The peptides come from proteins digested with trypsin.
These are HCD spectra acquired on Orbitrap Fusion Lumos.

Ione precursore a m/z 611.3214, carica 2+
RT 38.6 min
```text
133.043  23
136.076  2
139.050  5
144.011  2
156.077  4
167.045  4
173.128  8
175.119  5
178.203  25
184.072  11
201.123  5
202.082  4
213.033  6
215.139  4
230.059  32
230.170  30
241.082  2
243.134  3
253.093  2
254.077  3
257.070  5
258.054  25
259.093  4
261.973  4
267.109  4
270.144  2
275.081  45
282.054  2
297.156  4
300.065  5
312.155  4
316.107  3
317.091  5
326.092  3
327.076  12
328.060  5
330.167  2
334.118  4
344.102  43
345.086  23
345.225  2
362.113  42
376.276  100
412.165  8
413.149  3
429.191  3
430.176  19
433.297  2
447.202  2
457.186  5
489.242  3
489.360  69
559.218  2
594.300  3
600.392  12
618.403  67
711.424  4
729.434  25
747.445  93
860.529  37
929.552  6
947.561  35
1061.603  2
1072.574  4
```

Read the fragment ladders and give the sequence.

The precursor is at m/z 611.3214, its charge is 2+, and its neutral mass is 1220.628 Da.

From the C-terminus, the y series, with water plus one proton (19.018) as its origin:
y1 376.276: +357.258 = K(+229.16)
y2 489.360: +113.084 = L/I
y3 618.403: +129.043 = E
y4 747.445: +129.042 = E
y5 860.529: +113.084 = L/I
y6 947.561: +87.032 = S
y7 1061.603: +114.042 = N
Delta (MH+ - last y): 160.03 = C(+57.02)

In the b series, reading runs from the N-terminus and begins at a proton (1.007):
b2 275.081: +274.074 = maybe C(+57.02) + N; order not shown
b3 362.113: +87.032 = S

Match = C[+57.0215]NSLEEIK[+229.1629], mass (calc.) = 1220.627 Da. Caveat: nothing in these steps tells L from I.

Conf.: 99%
Peaks accounted for: 133.043 -> a1; 173.128 -> SL-CO internal; 184.072 -> NS-H2O internal; 201.123 -> SL internal; 202.082 -> NS internal; 215.139 -> LE-CO internal; 230.170 -> whole tag; 241.082 -> EE-H2O internal; 243.134 -> LE internal; 257.070 -> b2-H2O; 258.054 -> b2-NH3; 259.093 -> EE internal; 275.081 -> b2; 312.155 -> SLE-H2O internal; 330.167 -> SLE internal; 334.118 -> a3; 344.102 -> b3-H2O; 345.086 -> b3-NH3; 362.113 -> b3; 376.276 -> y1; 457.186 -> b4-H2O; 489.360 -> y2; 600.392 -> y3-H2O; 618.403 -> y3; 729.434 -> y4-H2O; 747.445 -> y4; 860.529 -> y5; 929.552 -> y6-H2O; 947.561 -> y6; 1061.603 -> y7